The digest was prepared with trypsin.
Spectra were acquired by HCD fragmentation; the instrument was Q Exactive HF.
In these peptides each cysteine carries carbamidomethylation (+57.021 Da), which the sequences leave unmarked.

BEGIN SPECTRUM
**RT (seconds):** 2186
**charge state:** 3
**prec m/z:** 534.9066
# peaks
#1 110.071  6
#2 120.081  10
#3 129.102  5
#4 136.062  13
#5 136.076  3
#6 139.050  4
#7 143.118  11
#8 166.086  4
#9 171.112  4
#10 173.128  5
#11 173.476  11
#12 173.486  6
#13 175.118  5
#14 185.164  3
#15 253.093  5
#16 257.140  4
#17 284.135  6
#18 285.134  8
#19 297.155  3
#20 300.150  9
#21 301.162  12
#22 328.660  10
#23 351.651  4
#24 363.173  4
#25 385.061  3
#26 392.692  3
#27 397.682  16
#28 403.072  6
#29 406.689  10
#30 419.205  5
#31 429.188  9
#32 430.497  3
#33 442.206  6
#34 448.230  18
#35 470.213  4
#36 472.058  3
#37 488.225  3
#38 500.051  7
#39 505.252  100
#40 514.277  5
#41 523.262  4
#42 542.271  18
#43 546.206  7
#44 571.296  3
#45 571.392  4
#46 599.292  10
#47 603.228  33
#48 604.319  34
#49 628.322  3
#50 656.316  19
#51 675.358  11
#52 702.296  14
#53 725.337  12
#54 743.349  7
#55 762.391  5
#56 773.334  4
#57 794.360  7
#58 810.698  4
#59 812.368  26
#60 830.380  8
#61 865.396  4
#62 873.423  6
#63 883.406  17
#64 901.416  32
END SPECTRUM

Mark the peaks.
175.118,y1 +R
546.206,y4 +FGS[Phospho]
603.228,y5 +G
702.296,y6 +V
351.651,y6²⁺
773.334,y7 +A
285.134,b2 +HF
429.188,b4 +SG
542.271,b5 +I
599.292,b6 +G
300.150,b6²⁺
656.316,b7 +G
328.660,b7²⁺
743.349,b8 +S
830.380,b9 +S
901.416,b10 +A
301.162,y3-H3PO4
448.230,y4-H3PO4
505.252,y5-H3PO4
604.319,y6-H3PO4
675.358,y7-H3PO4
762.391,y8-H3PO4
725.337,b8-H2O
363.173,b8-H2O²⁺
812.368,b9-H2O
406.689,b9-H2O²⁺
883.406,b10-H2O
442.206,b10-H2O²⁺
257.140,a2
514.277,a5
571.296,a6
628.322,a7
873.423,a10
143.118,internal GI-CO
171.112,internal GI
110.071,immonium H
120.081,immonium F

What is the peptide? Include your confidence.
1) HFSGIGGSSAVGFGS[Phospho]R - 0.99

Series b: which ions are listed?
b2, b4, b5, b6, b7, b8, b9 and b10.

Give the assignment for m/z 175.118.
At m/z 175.118 the ion is y1, which denotes the last residue (R), charge 1+.